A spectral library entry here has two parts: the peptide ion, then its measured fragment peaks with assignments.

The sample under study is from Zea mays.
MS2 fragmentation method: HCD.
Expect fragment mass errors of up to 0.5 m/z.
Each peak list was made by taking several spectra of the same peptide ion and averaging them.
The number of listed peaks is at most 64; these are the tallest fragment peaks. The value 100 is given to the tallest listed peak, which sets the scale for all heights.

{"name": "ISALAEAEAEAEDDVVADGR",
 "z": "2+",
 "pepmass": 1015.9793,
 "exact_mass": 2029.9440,
 "peakList": [[341.23,23],[343.19,49],[454.32,37],[514.36,15],[517.39,37,"y5"],[601.39,15],[616.43,56,"y6"],[846.49,42,"y8"],[976.55,22],[998.62,49],[1046.59,100,"y10"],[1047.55,38,"y10 M+1"],[1175.56,73,"y11"],[1176.61,29,"y11 M+1"],[1212.67,8],[1246.63,95,"y12"],[1247.67,51,"y12 M+1"],[1375.67,65,"y13"],[1376.67,34,"y13 M+1"],[1446.72,76,"y14"],[1557.80,16,"y15-H2O"],[1575.76,47,"y15"],[1576.76,28,"y15 M+1"],[1646.77,39,"y16"]]}
Reliability: confident

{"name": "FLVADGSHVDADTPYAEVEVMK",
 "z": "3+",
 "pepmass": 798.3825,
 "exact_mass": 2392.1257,
 "peakList": [[129.43,9],[136.19,12,"immonium Y"],[137.44,11],[147.20,10,"y1"],[185.17,7],[201.26,7],[233.24,100,"a2"],[234.21,11],[261.20,56,"b2"],[262.15,8],[278.24,14,"y2"],[288.24,6],[325.26,9],[332.31,8,"a3"],[360.29,8],[377.30,8,"y3"],[461.33,9],[468.32,9],[506.42,14,"y4"],[533.54,22,"y9++"],[539.35,8],[560.39,8],[567.39,18],[568.39,7],[596.36,12],[605.43,13,"y5"],[666.43,10],[682.39,11],[689.44,10],[734.40,15,"y6 or y13++"],[771.46,9],[781.43,12],[788.51,6,"y7-NH3"],[805.52,28,"y7"],[806.53,11,"y7 M+1"],[851.54,13],[852.64,12],[868.44,9],[883.62,14],[924.63,7,"y17++"],[967.52,12],[968.56,23,"y8"],[969.52,14,"y8 M+1"],[982.20,8,"y18++"],[983.62,59],[984.62,18],[1017.75,15,"y19++"],[1018.58,7],[1046.60,13],[1050.55,8],[1058.22,9,"y20-H2O++"],[1065.62,33,"y9"],[1066.84,36,"y20++"],[1067.73,28],[1068.54,10],[1096.74,7],[1159.68,17],[1166.67,7,"y10"],[1227.66,10,"b12"],[1272.77,15],[1310.66,8,"b13-H2O"],[1328.69,11,"b13"],[1467.77,14,"y13"],[1468.75,8,"y13 M+1"]]}
Reliability: confident